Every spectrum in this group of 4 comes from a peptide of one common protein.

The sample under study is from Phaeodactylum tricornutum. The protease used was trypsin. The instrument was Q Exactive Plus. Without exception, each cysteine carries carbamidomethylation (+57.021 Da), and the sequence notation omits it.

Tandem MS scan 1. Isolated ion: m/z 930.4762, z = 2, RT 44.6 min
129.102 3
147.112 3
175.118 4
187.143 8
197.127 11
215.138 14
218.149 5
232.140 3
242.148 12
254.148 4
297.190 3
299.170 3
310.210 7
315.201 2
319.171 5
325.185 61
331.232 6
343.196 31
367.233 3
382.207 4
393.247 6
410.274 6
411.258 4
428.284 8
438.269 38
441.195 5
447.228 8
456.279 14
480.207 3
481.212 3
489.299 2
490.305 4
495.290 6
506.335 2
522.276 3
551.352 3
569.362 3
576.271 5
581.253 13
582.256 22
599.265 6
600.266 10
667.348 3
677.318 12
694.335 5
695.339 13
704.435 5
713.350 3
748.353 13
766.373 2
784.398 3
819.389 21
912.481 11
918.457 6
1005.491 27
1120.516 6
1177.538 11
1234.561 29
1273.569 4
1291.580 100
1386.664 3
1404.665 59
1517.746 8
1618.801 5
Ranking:
  GAITIIGGGDSVAATEQSGR	99%
What each peak is:
129.102 3 unassigned
147.112 3 unassigned
175.118 4 y1
187.143 8 int. IT-CO
197.127 11 int. IT-H2O
215.138 14 int. IT
218.149 5 unassigned
232.140 3 y2
242.148 12 b3
254.148 4 unassigned
297.190 3 unassigned
299.170 3 unassigned
310.210 7 unassigned
315.201 2 a4
319.171 5 y3
325.185 61 b4-H2O
331.232 6 unassigned
343.196 31 b4
367.233 3 unassigned
382.207 4 unassigned
393.247 6 unassigned
410.274 6 unassigned
411.258 4 unassigned
428.284 8 a5
438.269 38 b5-H2O
441.195 5 unassigned
447.228 8 y4
456.279 14 b5
480.207 3 unassigned
481.212 3 unassigned
489.299 2 unassigned
490.305 4 unassigned
495.290 6 unassigned
506.335 2 unassigned
522.276 3 unassigned
551.352 3 b6-H2O
569.362 3 b6
576.271 5 y5
581.253 13 unassigned
582.256 22 unassigned
599.265 6 unassigned
600.266 10 unassigned
667.348 3 unassigned
677.318 12 y6
694.335 5 unassigned
695.339 13 unassigned
704.435 5 unassigned
713.350 3 unassigned
748.353 13 y7
766.373 2 unassigned
784.398 3 unassigned
819.389 21 y8
912.481 11 unassigned
918.457 6 y9
1005.491 27 y10
1120.516 6 y11
1177.538 11 y12
1234.561 29 y13
1273.569 4 y14-H2O
1291.580 100 y14
1386.664 3 y15-H2O
1404.665 59 y15
1517.746 8 y16
1618.801 5 y17

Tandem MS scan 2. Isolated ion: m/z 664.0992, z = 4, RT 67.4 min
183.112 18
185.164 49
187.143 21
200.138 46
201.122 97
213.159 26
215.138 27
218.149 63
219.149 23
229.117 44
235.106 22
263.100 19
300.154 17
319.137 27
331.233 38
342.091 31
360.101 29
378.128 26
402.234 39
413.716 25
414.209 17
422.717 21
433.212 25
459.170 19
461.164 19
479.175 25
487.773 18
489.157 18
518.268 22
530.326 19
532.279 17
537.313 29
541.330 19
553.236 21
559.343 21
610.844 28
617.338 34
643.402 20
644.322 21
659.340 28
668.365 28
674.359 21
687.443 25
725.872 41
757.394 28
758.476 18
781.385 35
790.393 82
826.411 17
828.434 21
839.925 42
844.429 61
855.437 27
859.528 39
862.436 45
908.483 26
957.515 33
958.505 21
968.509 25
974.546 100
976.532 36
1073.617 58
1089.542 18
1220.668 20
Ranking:
  AKGFNVGTSLVEDDFVDTAKEVLAK	99%
What each peak is:
183.112 18 b2-NH3
185.164 49 int. LV-CO
187.143 21 unassigned
200.138 46 b2
201.122 97 y2-NH3
213.159 26 int. LV
215.138 27 unassigned
218.149 63 y2
219.149 23 unassigned
229.117 44 int. VE
235.106 22 int. DF-CO
263.100 19 int. DF
300.154 17 unassigned
319.137 27 int. GFN
331.233 38 y3
342.091 31 int. EDD-H2O
360.101 29 int. EDD
378.128 26 int. DDF
402.234 39 unassigned
413.716 25 unassigned
414.209 17 unassigned
422.717 21 b9-H2O²⁺
433.212 25 unassigned
459.170 19 int. VEDD
461.164 19 unassigned
479.175 25 unassigned
487.773 18 y9²⁺
489.157 18 unassigned
518.268 22 b5
530.326 19 unassigned
532.279 17 unassigned
537.313 29 y10²⁺
541.330 19 y5-H2O
553.236 21 unassigned
559.343 21 y5
610.844 28 y11²⁺
617.338 34 b6
643.402 20 unassigned
644.322 21 unassigned
659.340 28 unassigned
668.365 28 y12²⁺
674.359 21 b7
687.443 25 y6
725.872 41 y13²⁺
757.394 28 b8-H2O
758.476 18 y7
781.385 35 y14-H2O²⁺
790.393 82 y14²⁺
826.411 17 unassigned
828.434 21 unassigned
839.925 42 y15²⁺
844.429 61 b9-H2O
855.437 27 unassigned
859.528 39 y8
862.436 45 b9
908.483 26 unassigned
957.515 33 b10-H2O
958.505 21 b10-NH3
968.509 25 unassigned
974.546 100 y9
976.532 36 unassigned
1073.617 58 y10
1089.542 18 unassigned
1220.668 20 unassigned

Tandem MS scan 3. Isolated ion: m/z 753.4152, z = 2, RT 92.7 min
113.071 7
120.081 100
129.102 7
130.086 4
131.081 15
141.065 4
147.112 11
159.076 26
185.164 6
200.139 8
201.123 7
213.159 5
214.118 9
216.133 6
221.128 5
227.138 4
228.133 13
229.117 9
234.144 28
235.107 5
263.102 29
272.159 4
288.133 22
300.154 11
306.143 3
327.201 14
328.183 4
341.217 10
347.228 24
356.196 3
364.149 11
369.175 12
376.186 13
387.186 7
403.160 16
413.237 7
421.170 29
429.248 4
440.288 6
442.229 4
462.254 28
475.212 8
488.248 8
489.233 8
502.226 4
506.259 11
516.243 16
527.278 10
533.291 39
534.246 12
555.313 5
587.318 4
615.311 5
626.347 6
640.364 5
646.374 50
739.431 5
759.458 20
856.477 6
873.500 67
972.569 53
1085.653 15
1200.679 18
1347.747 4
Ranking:
  GTFDLVNILADLSK	99%
What each peak is:
113.071 7 unassigned
120.081 100 immonium F
129.102 7 y1-H2O
130.086 4 y1-NH3
131.081 15 a2
141.065 4 b2-H2O
147.112 11 y1
159.076 26 b2
185.164 6 int. LV-CO
200.139 8 int. NI-CO
201.123 7 int. LS
213.159 5 int. LV
214.118 9 int. VN
216.133 6 y2-H2O
221.128 5 unassigned
227.138 4 unassigned
228.133 13 int. NI
229.117 9 int. DL
234.144 28 y2
235.107 5 int. FD-CO
263.102 29 int. FD
272.159 4 unassigned
288.133 22 b3-H2O
300.154 11 int. LAD
306.143 3 b3
327.201 14 int. LVN
328.183 4 int. DLV
341.217 10 int. NIL
347.228 24 y3
356.196 3 unassigned
364.149 11 int. TFD
369.175 12 unassigned
376.186 13 int. FDL
387.186 7 int. ADLS
403.160 16 b4-H2O
413.237 7 int. ILAD
421.170 29 b4
429.248 4 unassigned
440.288 6 int. LVNI
442.229 4 int. DLVN
462.254 28 y4
475.212 8 unassigned
488.248 8 unassigned
489.233 8 unassigned
502.226 4 unassigned
506.259 11 unassigned
516.243 16 b5-H2O
527.278 10 unassigned
533.291 39 y5
534.246 12 unassigned
555.313 5 unassigned
587.318 4 unassigned
615.311 5 b6-H2O
626.347 6 unassigned
640.364 5 unassigned
646.374 50 y6
739.431 5 unassigned
759.458 20 y7
856.477 6 y8-NH3
873.500 67 y8
972.569 53 y9
1085.653 15 y10
1200.679 18 y11
1347.747 4 y12

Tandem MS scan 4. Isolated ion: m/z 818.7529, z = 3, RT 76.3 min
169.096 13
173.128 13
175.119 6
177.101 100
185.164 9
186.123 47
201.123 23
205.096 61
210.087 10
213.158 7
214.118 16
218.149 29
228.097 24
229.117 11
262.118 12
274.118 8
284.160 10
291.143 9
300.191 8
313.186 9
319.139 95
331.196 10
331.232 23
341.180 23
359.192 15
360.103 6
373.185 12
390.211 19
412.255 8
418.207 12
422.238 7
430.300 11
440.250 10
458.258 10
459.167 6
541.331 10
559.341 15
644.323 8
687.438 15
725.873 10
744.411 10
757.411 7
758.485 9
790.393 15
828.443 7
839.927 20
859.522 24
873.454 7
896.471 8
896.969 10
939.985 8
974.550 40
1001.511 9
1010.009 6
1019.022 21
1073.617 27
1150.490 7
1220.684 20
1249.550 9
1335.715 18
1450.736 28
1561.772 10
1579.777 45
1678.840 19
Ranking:
  GFNVGTSLVEDDFVDTAKEVLAK	99%
What each peak is:
169.096 13 unassigned
173.128 13 unassigned
175.119 6 unassigned
177.101 100 a2
185.164 9 int. LV-CO
186.123 47 int. NV-CO
201.123 23 y2-NH3
205.096 61 b2
210.087 10 unassigned
213.158 7 int. LV
214.118 16 int. NV
218.149 29 y2
228.097 24 unassigned
229.117 11 int. VE
262.118 12 int. FN
274.118 8 unassigned
284.160 10 unassigned
291.143 9 a3
300.191 8 int. SLV
313.186 9 unassigned
319.139 95 b3
331.196 10 unassigned
331.232 23 y3
341.180 23 unassigned
359.192 15 int. GTSL
360.103 6 int. EDD
373.185 12 unassigned
390.211 19 a4
412.255 8 unassigned
418.207 12 b4
422.238 7 unassigned
430.300 11 y4
440.250 10 unassigned
458.258 10 unassigned
459.167 6 int. VEDD
541.331 10 y5-H2O
559.341 15 y5
644.323 8 unassigned
687.438 15 y6
725.873 10 y13²⁺
744.411 10 unassigned
757.411 7 unassigned
758.485 9 unassigned
790.393 15 y14²⁺
828.443 7 unassigned
839.927 20 y15²⁺
859.522 24 y8
873.454 7 unassigned
896.471 8 y16²⁺
896.969 10 y16²⁺ isotope
939.985 8 y17²⁺
974.550 40 y9
1001.511 9 unassigned
1010.009 6 y19-H2O²⁺
1019.022 21 y19²⁺
1073.617 27 y10
1150.490 7 unassigned
1220.684 20 y11
1249.550 9 unassigned
1335.715 18 y12
1450.736 28 y13
1561.772 10 y14-H2O
1579.777 45 y14
1678.840 19 y15

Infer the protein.
Phosphoglycerate kinase (PGK1, Q9M7P7).

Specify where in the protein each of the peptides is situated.
AKGFNVGTSLVEDDFVDTAKEVLAK (272-296), GFNVGTSLVEDDFVDTAKEVLAK (274-296), GTFDLVNILADLSK (374-387), GAITIIGGGDSVAATEQSGR (390-409).

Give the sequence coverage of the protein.
59 of 441 residues; coverage 13%.